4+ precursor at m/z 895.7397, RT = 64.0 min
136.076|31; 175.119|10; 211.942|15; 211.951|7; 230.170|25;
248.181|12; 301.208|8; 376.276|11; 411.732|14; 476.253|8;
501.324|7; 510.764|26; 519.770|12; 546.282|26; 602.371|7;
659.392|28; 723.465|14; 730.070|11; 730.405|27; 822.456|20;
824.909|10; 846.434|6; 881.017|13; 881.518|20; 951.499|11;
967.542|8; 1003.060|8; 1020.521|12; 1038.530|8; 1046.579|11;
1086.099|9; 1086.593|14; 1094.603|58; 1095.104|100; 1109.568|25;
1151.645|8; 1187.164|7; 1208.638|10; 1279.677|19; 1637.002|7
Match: [+229.1629]-GLTTGYESAVAIPSAGDAEDLTK[+229.1629]ENVK[+229.1629]R (fairly confident)
Mods: a TMT 6/10/11-plex tag on the N-terminus, a TMT 6/10/11-plex tag on K23 and a TMT 6/10/11-plex tag on K27; Formula: C147[13C]12H262N37[15N]3O52; Calculated mass: 3578.9400 Da; Precursor error: -2.9 ppm; Bond coverage: 13 of 27; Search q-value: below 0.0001; Source protein: Photosystem II extrinsic protein O (psbO, P11472); Location: 191-218; Organism: Synechococcus elongatus; Precursor neutral mass: 3578.930 Da; Order not fixed by the main ion series: G1-T3, P13-D17, A18-D20, L21-K27
Fragment annotation:
* 175.119 = y1
* 723.465 = y8++
* 881.017 = y11++
* 1094.603 = y16++
* 730.070 = y16+++
* 501.324 = b3
* 602.371 = b4
* 659.392 = b5
* 822.456 = b6
* 951.499 = b7
* 1038.530 = b8
* 1109.568 = b9
* 1208.638 = b10
* 1279.677 = b11
* 1086.099 = y16-NH3++
* 1020.521 = b8-H2O
* 136.076 = immonium Y
* 230.170 = tag ion
* 730.405 = y16+++ isotope
* 881.518 = y11++ isotope
* 1086.593 = y16-NH3++ isotope
* 1095.104 = y16++ isotope

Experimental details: Origin (species): Synechococcus elongatus PCC 7942 = FACHB-805. Sample details: strain: PCC 7942; method: TMT labelling, nanoLC-MS/MS Q Exactive HF-X, HCD DDA; mixed conditions: uninduced, 2 h induced, 4 h induced degron system (3 replicates each). The peptides result from digestion with trypsin.